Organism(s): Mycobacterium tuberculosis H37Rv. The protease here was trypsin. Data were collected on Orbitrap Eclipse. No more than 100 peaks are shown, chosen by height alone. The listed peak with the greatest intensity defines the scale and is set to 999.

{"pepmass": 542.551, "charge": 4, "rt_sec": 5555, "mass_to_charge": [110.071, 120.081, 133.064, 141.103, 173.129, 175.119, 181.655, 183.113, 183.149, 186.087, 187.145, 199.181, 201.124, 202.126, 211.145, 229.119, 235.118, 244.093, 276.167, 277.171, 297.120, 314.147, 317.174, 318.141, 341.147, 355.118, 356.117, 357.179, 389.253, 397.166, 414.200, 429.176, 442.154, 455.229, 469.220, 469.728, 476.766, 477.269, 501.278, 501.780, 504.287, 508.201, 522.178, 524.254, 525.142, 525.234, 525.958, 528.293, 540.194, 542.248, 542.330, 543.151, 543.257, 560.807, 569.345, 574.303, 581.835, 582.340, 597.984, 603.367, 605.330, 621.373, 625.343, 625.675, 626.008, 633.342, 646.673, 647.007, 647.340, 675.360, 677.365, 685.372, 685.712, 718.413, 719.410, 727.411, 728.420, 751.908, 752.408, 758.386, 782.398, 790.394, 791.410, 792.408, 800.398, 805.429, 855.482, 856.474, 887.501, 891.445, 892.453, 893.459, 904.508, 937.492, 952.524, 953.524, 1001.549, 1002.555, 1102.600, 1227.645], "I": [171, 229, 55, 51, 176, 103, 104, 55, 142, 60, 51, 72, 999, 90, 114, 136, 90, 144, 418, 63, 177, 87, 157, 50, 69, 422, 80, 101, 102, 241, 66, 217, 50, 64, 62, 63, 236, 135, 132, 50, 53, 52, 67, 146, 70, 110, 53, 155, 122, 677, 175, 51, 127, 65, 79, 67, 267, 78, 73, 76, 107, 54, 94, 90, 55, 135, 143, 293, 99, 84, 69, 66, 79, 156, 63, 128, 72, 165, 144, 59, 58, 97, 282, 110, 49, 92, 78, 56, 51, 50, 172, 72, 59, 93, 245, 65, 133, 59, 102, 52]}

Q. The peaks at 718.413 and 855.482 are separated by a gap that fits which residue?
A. They sit 137.069 apart, and that matches histidine (H) (residue mass 137.059).

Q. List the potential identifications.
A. ISIITHPQDPLPHLLTDTR (almost certain)

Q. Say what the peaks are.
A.
* 175.119 = y1
* 276.167 = y2
* 605.330 = y5
* 718.413 = y6
* 855.482 = y7
* 952.524 = y8
* 476.766 = y8++
* 581.835 = y10++
* 751.908 = y13++
* 685.372 = y18+++
* 201.124 = b2
* 1102.600 = b10
* 183.113 = b2-H2O
* 173.129 = a2
* 341.147 = int(PQD)
* 677.365 = int(PHLLTD)
* 110.071 = imm. H
* 202.126 = b2 isotope
* 277.171 = y2 isotope
* 477.269 = y8++ isotope
* 582.340 = y10++ isotope
* 685.712 = y18+++ isotope
* 719.410 = y6 isotope
* 752.408 = y13++ isotope
* 953.524 = y8 isotope

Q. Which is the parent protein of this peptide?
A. N-acetyltransferase Eis (eis, P9WFK7), residues 265 to 283.